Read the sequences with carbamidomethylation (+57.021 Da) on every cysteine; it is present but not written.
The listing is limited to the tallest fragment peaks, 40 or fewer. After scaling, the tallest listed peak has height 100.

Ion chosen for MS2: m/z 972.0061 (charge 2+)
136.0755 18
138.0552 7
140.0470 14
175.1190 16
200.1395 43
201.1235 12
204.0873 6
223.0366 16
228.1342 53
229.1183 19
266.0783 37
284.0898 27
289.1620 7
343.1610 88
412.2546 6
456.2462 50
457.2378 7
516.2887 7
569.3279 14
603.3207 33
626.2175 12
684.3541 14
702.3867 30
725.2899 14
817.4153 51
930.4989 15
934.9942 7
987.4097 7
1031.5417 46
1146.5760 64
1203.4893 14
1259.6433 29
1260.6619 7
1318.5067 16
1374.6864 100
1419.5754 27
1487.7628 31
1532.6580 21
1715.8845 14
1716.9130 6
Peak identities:
175.12  y1
289.16  y2
516.29  y4
603.32  y5
702.39  y6
817.42  y7
930.50  y8
1031.54  y9
1146.58  y10
1374.69  y12
1487.76  y13
1715.88  y15
228.13  b2
343.16  b3
456.25  b4
569.33  b5
684.35  b6
457.24  y8-NH3++
200.14  a2
201.12  internal ID-CO
229.12  internal ID
Rank 1: NIDLIDLDTIDVSNLNR [secure, 99%]
Elemental formula: C82H139N23O31
Theoretical neutral mass: 1942.0007 Da
Precursor mass error: -1.6 ppm
Protein match: SUMO-activating enzyme subunit (NEMVEDRAFT_v1g161397, A7RPW5)
Organism: Nematostella vectensis
Precursor neutral mass: 1941.998 Da

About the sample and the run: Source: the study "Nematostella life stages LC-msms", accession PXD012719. Sample organism: Nematostella vectensis. Peptides were generated by digestion with trypsin. The peptides were measured on Q Exactive. Peaks come from MaxQuant's processed lists, in which most multiply charged fragments are given as 1+.